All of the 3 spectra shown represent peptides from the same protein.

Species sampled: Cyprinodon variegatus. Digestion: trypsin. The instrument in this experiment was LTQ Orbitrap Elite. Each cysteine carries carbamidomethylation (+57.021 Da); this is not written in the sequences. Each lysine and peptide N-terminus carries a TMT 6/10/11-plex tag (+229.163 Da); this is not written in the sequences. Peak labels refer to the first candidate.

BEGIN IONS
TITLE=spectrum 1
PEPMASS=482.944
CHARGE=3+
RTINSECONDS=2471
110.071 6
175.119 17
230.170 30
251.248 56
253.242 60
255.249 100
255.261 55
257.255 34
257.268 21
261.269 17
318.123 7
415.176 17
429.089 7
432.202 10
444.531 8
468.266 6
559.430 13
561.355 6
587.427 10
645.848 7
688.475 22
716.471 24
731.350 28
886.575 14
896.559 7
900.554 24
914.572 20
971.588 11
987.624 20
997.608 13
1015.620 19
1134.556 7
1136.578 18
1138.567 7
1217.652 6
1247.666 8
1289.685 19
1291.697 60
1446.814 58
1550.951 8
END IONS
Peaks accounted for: y1 175.119; y3 432.202; y6 731.350; b1 587.427; b2 716.471; b4 914.572; b5 1015.620; y2-NH3 318.123; y3-NH3 415.176; b4-H2O 896.559; b5-H2O 997.608; a1 559.430; a2 688.475; a4 886.575; a5 987.624; precursor 1446.814; tag ion 230.170
Peptide matches:
1) KEPTTPCR, 99%

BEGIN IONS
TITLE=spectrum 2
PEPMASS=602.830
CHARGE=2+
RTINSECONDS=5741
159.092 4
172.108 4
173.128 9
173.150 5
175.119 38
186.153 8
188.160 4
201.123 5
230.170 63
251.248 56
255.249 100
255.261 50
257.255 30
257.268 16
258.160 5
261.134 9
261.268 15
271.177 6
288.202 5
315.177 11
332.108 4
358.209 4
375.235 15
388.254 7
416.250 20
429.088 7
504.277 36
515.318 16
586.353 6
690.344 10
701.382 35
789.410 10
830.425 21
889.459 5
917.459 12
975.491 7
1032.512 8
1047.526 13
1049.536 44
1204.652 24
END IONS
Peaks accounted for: y1 175.119; y2 288.202; y3 375.235; y4 504.277; y6 690.344; y7 789.410; b1 416.250; b2 515.318; b3 586.353; b4 701.382; b5 830.425; b6 917.459; y2-NH3 271.177; y3-NH3 358.209; a1 388.254; a6 889.459; precursor 1204.652; internal-DES 332.108; immonium W 159.092; tag ion 230.170
Peptide matches:
1) WVADESIR, 99%

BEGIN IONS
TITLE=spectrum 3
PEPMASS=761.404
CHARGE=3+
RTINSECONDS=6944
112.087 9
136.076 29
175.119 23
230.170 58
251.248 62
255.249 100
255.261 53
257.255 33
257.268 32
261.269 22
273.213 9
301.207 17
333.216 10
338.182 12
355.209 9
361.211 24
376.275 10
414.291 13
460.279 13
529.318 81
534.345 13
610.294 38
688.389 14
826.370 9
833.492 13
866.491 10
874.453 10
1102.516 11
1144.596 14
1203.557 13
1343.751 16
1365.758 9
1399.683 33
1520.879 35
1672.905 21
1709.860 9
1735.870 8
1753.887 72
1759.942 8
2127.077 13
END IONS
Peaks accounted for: y1 175.119; y5 610.294; y7 826.370; y9 1102.516; y10 1203.557; y12 1399.683; y15 1753.887; b1 301.207; b2 414.291; b3 529.318; b10 1343.751; b13 1672.905; b14 1759.942; y15-H2O 1735.870; b6-NH3 866.491; a1 273.213; internal-PTR 355.209; immonium R-NH3 112.087; immonium Y 136.076; tag ion 230.170
Peptide matches:
1) ALDPTRPVTYITDSNYAR, 99%
Probable second peptide in the scan: MVLDGEIGTK (2+, m/z 760.94): y1 376.275; b2 460.279; y3 534.345; b4 688.389; y6 833.492; b6 874.453

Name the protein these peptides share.
Beta-glucuronidase (A0A3Q2D076).

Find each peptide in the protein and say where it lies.
WVADESIR (105-112), KEPTTPCR (153-160), ALDPTRPVTYITDSNYAR (465-482).

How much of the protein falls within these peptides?
The protein has 639 residues and they cover 34 of them (5%).